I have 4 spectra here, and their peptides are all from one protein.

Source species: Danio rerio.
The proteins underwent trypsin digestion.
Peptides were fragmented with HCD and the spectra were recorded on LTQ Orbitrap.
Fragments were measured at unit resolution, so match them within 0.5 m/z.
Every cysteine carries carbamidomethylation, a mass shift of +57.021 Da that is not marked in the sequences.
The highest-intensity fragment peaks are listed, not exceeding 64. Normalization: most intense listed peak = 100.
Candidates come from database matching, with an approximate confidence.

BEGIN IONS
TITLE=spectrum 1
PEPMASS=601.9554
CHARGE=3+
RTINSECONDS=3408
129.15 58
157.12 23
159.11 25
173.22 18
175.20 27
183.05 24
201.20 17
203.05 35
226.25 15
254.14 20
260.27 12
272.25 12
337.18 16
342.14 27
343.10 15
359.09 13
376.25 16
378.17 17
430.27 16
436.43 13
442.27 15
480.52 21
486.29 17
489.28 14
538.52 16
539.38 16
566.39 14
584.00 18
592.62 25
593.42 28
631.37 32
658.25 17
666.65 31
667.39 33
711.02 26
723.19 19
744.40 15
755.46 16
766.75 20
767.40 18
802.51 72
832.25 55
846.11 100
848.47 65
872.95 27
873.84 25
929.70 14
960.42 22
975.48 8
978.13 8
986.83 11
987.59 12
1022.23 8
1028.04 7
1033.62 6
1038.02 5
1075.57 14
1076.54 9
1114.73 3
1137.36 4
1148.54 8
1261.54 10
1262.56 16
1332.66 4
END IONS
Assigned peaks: {"y1": 175.20, "y4": 376.25, "y8": 832.25, "y9": 960.42, "y9++": 480.52, "y10": 1075.57, "y10++": 538.52, "y11": 1261.54, "y11++": 631.37, "y12": 1332.66, "y12++": 666.65, "y13++": 723.19, "y14++": 766.75, "y15++": 802.51, "y16++": 846.11, "b2": 201.20, "y1-H2O": 157.12, "b2-H2O": 183.05, "b3-H2O": 254.14, "a2": 173.22, "b3 or b6++": 272.25, "W immonium": 159.11, "y10 13C": 1076.54}
Call: ISASLAWDKPEDDGGSR, 99%

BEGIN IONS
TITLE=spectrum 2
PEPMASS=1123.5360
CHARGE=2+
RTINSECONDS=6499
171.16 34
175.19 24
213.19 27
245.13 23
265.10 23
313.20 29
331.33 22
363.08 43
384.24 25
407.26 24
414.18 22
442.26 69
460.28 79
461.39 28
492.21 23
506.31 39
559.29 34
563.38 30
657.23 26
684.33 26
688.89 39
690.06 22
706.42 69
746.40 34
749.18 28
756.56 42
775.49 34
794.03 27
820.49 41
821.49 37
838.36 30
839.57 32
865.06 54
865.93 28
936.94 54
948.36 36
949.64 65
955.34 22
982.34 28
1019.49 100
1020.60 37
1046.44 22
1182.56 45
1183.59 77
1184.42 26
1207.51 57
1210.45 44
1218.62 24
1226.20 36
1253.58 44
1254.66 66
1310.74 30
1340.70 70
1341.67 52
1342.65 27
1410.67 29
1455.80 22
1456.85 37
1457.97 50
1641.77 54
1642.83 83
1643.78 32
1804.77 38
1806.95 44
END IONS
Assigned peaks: {"y1": 175.19, "y3": 331.33, "y4": 460.28, "y5": 559.29, "y6": 706.42, "y9": 1019.49, "y10": 1182.56, "y11": 1253.58, "y12": 1340.70, "y13": 1455.80, "y15": 1641.77, "y16": 1804.77, "b3": 313.20, "b4": 442.26, "b10-H2O": 1046.44, "b11-NH3": 1210.45, "b13-NH3": 1410.67, "a2": 171.16, "a4": 414.18, "y4 13C": 461.39, "y9 13C": 1020.60, "y12 13C": 1341.67}
Call: VVNEYGEDSAYAELFVEGVR, 99%

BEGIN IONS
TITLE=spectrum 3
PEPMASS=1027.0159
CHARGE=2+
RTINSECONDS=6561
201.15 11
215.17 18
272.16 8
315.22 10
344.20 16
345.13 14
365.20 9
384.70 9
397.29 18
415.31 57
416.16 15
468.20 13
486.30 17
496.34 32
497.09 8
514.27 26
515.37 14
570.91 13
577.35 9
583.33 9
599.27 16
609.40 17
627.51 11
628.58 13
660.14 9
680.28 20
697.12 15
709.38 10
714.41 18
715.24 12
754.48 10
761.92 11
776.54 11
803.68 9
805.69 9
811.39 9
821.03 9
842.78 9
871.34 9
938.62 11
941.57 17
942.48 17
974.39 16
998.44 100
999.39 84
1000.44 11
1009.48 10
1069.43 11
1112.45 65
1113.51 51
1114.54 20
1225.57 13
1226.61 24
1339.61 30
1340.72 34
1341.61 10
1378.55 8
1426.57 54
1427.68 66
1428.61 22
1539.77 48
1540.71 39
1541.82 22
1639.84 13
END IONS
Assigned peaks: {"y8": 998.44, "y9": 1112.45, "y10": 1225.57, "y11": 1339.61, "y12": 1426.57, "y13": 1539.77, "b2": 215.17, "b3": 344.20, "b4": 415.31, "b5": 514.27, "b6": 627.51, "b7": 714.41, "b9": 941.57, "b4-H2O": 397.29, "b5-H2O": 496.34, "b6-H2O": 609.40, "b8-NH3": 811.39, "a5": 486.30, "b4 13C": 416.16, "y9 13C": 1113.51, "y13 13C": 1540.71}
Call: TLEAVISNLNPGEEYTFR, 99%

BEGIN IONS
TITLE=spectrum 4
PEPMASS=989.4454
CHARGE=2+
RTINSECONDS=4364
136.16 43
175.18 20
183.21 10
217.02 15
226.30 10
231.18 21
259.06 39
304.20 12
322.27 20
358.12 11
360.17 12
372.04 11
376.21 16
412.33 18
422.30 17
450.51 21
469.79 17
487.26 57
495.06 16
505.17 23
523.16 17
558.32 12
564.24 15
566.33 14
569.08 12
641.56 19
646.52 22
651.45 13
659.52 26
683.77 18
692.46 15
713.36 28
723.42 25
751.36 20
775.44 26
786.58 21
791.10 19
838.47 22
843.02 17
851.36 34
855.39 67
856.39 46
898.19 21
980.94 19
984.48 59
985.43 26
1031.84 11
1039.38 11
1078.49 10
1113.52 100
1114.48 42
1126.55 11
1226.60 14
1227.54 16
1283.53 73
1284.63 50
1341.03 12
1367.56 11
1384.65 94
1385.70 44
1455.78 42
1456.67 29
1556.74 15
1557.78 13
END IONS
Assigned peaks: {"y1": 175.18, "y2": 322.27, "y7": 855.39, "y8": 984.48, "y9": 1113.52, "y10": 1226.60, "y11": 1283.53, "y12": 1384.65, "y13": 1455.78, "y14": 1556.74, "b2": 259.06, "b3": 422.30, "b4": 523.16, "y2-H2O": 304.20, "y7-NH3": 838.47, "b4-H2O": 505.17, "a2": 231.18, "a5": 566.33, "Y immonium": 136.16, "y7 13C": 856.39, "y8 13C": 985.43, "y9 13C": 1114.48, "y11 13C": 1284.63, "y12 13C": 1385.70, "y13 13C": 1456.67, "y14 13C": 1557.78}
Call: EEYTATGLEEGANYQFR, 99%

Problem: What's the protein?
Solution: Titin isoform X1 (ttn.1, A0AC58GHJ4).